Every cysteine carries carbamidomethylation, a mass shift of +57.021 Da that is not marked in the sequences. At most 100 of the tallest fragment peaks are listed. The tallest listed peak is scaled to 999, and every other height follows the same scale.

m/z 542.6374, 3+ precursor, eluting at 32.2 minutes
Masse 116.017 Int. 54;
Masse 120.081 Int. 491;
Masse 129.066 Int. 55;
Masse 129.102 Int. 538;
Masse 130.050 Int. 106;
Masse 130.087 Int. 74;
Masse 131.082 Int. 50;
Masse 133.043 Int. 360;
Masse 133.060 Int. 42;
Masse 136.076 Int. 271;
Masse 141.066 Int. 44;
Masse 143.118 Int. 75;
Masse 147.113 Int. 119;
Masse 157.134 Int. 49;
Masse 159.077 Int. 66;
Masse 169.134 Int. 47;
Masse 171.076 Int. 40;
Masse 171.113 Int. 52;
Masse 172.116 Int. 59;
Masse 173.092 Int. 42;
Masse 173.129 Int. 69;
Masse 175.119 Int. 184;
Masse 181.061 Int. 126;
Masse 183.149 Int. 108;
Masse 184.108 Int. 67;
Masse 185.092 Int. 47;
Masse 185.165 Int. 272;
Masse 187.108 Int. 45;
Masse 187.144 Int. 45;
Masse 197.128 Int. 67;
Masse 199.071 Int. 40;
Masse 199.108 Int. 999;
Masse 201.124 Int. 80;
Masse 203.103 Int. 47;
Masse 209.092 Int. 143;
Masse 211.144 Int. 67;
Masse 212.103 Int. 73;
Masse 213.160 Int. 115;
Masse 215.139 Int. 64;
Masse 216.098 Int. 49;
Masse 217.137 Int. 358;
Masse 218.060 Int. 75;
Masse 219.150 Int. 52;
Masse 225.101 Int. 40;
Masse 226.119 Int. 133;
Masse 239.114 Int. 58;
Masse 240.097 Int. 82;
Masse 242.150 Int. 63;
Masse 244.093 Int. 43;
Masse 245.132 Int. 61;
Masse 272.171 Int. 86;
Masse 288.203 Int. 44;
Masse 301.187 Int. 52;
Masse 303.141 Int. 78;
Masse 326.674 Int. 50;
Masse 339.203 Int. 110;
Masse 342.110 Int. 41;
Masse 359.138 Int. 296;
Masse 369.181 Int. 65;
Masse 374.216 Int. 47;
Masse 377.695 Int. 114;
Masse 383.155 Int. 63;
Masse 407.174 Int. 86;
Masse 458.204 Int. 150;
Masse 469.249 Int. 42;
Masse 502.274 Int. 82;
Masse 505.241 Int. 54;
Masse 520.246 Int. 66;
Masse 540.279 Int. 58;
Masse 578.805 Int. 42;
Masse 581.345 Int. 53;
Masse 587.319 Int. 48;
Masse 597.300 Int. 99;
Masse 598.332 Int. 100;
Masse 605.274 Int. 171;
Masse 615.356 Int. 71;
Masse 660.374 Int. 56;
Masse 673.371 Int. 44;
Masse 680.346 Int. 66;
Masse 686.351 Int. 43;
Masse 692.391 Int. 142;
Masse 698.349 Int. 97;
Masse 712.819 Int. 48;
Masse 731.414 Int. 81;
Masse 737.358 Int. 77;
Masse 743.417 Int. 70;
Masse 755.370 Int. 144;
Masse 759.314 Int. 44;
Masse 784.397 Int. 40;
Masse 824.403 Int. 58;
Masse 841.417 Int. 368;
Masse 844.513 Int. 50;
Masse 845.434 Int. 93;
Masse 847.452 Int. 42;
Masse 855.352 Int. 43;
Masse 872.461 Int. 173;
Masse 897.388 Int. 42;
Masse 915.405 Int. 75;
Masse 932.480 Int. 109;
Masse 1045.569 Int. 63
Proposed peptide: NKPIQISNAEDLKR
Confidence in the match: high, 90%
Elemental formula: C69H120N22O23
Monoisotopic mass: 1624.8897 Da
Intensity explained: 12%
From protein: TAP42-like family protein (GL50803_009058, A8BNC8)
Protein's organism: Giardia intestinalis
Annotation:
175.119,y1
226.119,b2-17
339.203,b6-17^2
578.805,y10-17^2
581.345,b5
587.319,y10^2
597.300,b11-17^2
660.374,y5
692.391,y12^2
731.414,y6
845.434,y7
932.480,y8
1045.569,y9

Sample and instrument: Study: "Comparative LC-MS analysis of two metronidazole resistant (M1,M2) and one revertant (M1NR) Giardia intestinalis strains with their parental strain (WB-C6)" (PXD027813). The biological material was derived from Giardia lamblia ATCC 50803. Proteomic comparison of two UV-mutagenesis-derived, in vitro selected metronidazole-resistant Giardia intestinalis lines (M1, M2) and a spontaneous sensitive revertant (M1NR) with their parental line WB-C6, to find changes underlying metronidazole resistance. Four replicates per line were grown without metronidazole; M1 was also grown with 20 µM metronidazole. Proteolysis was carried out with trypsin. Peptides were fragmented with HCD and the spectra were recorded on Q Exactive Plus.